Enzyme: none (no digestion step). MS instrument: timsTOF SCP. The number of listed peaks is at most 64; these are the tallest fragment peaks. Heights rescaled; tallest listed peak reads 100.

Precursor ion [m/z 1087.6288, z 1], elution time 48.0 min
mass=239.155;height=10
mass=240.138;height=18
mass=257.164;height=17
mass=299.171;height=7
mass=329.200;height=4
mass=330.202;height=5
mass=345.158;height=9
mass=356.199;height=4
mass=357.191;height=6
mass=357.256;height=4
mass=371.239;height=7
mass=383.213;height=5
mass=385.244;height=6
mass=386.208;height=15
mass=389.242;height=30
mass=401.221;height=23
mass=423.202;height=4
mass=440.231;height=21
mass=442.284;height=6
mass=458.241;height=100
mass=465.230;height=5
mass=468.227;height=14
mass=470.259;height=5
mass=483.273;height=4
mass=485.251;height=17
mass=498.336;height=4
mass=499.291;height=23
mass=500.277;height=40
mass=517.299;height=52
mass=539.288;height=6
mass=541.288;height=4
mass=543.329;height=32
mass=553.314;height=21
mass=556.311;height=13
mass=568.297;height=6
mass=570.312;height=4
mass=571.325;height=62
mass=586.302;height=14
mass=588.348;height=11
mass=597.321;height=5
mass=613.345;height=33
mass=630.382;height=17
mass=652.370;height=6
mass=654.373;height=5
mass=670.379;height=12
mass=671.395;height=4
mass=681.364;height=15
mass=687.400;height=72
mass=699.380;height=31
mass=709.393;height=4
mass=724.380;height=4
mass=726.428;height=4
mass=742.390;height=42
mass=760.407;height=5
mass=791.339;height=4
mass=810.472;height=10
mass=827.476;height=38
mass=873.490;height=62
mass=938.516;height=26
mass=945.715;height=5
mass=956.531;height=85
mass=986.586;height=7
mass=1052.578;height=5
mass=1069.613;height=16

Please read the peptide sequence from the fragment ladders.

Precursor neutral mass is 1086.622 Da (m/z 1087.6288, charge state 1+).

y-ion series, C-terminus onward, starting at 19.018 (water plus a proton):
y ion 389.242: +370.224 = residues left unassigned
y ion 517.299: +128.057 = Q
y ion 630.382: +113.083 = L/I
y ion 687.400: +57.018 = G
y ion 873.490: +186.090 = W
y ion 986.586: +113.096 = L/I
Delta mass, final y ion to intact peptide (MH+): 101.04 = T

b ladder as read from the N-terminus, with a proton (1.007) as the base:
b ion 401.221: +400.214 = residues left unassigned
b ion 458.241: +57.020 = G
b ion 571.325: +113.084 = L/I
b ion 699.380: +128.055 = Q
b ion 827.476: +128.096 = K
b ion 956.531: +129.055 = E
Step from the final b ion to the whole peptide (MH+ - H2O): 113.09 = L/I

Answer: the peptide is TLWGIQKEL, with calculated mass 1086.607 Da. The ladders do not distinguish L from I.

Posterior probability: 99%
Explained peaks: [(389.242, "y(3)"), (517.299, "y(4)"), (630.382, "y(5)"), (687.400, "y(6)"), (873.490, "y(7)"), (986.586, "y(8)"), (401.221, "b(3)"), (458.241, "b(4)"), (571.325, "b(5)"), (699.380, "b(6)"), (827.476, "b(7)"), (956.531, "b(8)"), (499.291, "y(4)-H2O"), (500.277, "y(4)-NH3"), (613.345, "y(5)-NH3"), (670.379, "y(6)-NH3"), (440.231, "b(4)-H2O"), (553.314, "b(5)-H2O"), (681.364, "b(6)-H2O"), (810.472, "b(7)-NH3"), (938.516, "b(8)-H2O"), (543.329, "a(5)"), (671.395, "a(6)"), (1069.613, "prec-H2O"), (257.164, "internal-QK"), (299.171, "internal-GIQ"), (357.191, "internal-LWG"), (386.208, "internal-QKE"), (485.251, "internal-WGIQ")]